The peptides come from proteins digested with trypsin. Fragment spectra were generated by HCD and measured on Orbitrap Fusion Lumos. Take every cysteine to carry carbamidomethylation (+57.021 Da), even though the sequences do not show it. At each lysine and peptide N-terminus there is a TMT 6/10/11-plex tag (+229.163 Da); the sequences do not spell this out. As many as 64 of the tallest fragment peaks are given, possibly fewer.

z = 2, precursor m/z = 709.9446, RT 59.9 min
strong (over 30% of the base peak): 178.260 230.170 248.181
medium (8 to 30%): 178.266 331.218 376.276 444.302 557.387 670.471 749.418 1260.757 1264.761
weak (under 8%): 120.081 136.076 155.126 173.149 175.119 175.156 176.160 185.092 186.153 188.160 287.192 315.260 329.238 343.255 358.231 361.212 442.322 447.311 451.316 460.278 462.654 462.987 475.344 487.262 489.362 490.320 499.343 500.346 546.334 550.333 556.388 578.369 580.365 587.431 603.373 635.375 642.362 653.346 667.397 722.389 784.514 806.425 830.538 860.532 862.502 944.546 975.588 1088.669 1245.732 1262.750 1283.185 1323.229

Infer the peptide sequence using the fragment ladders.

The precursor ion (m/z 709.9446, charge 2+) has a neutral mass of 1417.875 Da.

Stepping through the y ions from the C-terminus, beginning from water plus a proton (19.018):
y1 376.276: +357.258 = K(+229.16)
y2 475.344: +99.068 = V
y3 635.375: +160.031 = C(+57.02)
y4 749.418: +114.043 = N
y5 862.502: +113.084 = L/I
y6 975.588: +113.086 = L/I
y7 1088.669: +113.081 = L/I
Delta mass, final y ion to intact peptide (MH+): 330.21 = T with the terminal +229.16

Series: b; read from: N-terminus; start: a proton (1.007):
b1 331.218: +330.211 = T with the terminal +229.16
b2 444.302: +113.084 = L/I
b3 557.387: +113.085 = L/I
b4 670.471: +113.084 = L/I
b5 784.514: +114.043 = N
b6 944.546: +160.032 = C(+57.02)
From the final b ion to the whole peptide (MH+ minus water): 456.33 = a gap, perhaps K(+229.16) + V

With a calculated mass of 1417.873 Da, TLLLNCVK is the matched peptide. Caveat: nothing in these steps tells L from I.

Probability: 99%
Ions assigned: 230.170 is intact tag | 331.218 is b1+ | 376.276 is y1+ | 444.302 is b2+ | 475.344 is y2+ | 557.387 is b3+ | 635.375 is y3+ | 670.471 is b4+ | 749.418 is y4+ | 784.514 is b5+ | 862.502 is y5+ | 944.546 is b6+ | 975.588 is y6+ | 1088.669 is y7+